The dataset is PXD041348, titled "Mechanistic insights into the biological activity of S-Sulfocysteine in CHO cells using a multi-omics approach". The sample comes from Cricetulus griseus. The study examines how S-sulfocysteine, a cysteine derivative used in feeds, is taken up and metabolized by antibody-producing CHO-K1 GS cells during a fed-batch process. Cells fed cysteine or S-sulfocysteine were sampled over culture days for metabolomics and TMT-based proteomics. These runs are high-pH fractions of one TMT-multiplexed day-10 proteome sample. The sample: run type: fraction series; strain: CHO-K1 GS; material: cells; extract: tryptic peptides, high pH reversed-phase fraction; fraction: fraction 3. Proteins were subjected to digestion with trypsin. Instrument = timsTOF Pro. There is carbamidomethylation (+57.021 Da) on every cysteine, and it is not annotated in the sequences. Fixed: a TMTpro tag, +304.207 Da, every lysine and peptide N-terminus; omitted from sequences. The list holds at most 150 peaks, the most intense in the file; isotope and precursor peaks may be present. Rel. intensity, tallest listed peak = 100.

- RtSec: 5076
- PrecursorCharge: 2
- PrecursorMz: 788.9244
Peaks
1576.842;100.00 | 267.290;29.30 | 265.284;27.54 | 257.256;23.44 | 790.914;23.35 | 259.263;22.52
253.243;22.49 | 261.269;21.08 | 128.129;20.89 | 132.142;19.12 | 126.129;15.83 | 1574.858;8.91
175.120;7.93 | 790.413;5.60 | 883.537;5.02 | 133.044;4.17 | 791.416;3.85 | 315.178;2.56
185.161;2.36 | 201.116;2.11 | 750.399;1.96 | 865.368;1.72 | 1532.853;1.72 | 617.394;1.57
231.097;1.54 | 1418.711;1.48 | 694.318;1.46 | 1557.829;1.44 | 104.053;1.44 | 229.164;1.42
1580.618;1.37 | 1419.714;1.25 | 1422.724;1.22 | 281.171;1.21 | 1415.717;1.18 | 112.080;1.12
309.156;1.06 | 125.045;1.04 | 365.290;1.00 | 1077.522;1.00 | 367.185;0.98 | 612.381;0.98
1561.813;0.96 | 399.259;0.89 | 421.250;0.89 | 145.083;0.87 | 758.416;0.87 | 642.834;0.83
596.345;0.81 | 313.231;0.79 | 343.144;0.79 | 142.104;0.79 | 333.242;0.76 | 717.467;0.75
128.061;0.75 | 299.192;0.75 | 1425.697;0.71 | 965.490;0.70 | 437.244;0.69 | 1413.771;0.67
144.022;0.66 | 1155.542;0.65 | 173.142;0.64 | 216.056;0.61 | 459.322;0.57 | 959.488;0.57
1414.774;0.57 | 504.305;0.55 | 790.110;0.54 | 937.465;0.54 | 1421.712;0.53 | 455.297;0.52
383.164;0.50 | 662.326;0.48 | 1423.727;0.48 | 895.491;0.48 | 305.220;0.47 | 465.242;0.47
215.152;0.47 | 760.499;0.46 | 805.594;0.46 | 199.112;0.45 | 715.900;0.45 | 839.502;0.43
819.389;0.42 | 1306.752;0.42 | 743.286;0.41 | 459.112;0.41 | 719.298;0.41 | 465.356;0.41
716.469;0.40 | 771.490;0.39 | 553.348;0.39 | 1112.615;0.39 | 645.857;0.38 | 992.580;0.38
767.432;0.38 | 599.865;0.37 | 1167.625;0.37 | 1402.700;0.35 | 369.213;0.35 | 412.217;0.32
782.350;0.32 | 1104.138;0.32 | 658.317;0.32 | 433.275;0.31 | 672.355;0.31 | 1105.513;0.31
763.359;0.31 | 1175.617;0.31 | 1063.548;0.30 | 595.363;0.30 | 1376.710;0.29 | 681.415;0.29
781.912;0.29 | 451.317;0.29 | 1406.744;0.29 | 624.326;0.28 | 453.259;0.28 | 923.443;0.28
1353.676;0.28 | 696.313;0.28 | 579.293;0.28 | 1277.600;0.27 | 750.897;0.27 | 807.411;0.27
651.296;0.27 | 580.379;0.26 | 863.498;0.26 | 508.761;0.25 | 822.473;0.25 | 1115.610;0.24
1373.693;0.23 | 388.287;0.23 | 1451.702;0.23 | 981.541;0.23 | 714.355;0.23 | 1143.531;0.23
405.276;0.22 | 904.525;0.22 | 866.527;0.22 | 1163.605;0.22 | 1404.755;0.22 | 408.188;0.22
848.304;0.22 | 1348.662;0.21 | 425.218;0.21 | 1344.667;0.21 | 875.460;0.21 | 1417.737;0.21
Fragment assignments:
reporter ion: 126.129
reporter ion: 128.129
reporter ion: 132.142
immonium C(cam): 133.044
y1: 175.120
y8-H2O^2: 433.275
a1: 437.244
b1: 465.242
b3: 579.293
y5-NH3: 595.363
y5: 612.381
b4: 694.318
b5: 807.411
y8: 883.537
y9-NH3: 981.541
y11: 1112.615
b9: 1175.617
p: 1576.842
Putative IDs:
#1 CGGDLGTPIQVR, possible, 60%
Observed mass: 1575.834 Da